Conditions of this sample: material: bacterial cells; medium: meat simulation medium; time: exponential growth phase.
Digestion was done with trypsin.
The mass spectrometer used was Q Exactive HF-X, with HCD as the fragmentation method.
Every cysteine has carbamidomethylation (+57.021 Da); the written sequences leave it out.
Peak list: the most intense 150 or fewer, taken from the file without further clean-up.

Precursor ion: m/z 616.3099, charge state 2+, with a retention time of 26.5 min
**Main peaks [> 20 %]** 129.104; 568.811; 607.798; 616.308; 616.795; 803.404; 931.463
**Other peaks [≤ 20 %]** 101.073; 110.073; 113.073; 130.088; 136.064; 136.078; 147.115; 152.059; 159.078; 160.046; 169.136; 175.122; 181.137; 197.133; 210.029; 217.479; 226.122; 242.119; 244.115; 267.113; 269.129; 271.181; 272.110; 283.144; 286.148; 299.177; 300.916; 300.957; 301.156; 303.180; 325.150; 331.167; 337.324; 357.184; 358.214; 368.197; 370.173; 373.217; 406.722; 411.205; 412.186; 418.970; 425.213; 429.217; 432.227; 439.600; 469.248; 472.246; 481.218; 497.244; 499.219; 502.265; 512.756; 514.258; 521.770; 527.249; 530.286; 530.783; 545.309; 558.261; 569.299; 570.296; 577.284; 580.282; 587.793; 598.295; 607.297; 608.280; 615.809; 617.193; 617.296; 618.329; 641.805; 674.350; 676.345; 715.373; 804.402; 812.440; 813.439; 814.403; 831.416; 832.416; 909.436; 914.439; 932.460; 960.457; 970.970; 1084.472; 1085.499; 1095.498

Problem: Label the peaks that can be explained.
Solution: y1 (175.122) | y2 (303.180) | y3 (432.227) | y4 (545.309) | y5 (674.350) | y6 (803.404) | y7 (931.463) | y8^2 (530.286) | y9^2 (587.793) | b3 (301.156) | b4 (429.217) | b5 (558.261) | y7-NH3 (914.439) | y8-NH3^2 (521.770) | b3-H2O (283.144) | b4-H2O (411.205) | b4-NH3 (412.186) | p-H2O^2 (607.297) | p-NH3^2 (607.798) | p^2 (616.308) | imm. Q (101.073) | y8^2+i (530.783) | y6+i (804.402) | y7+i (932.460)

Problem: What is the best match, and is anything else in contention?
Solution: GDKQEELEQR (99%)

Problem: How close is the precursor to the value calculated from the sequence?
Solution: The m/z calculates to 616.2993, so the error is +17.2 ppm.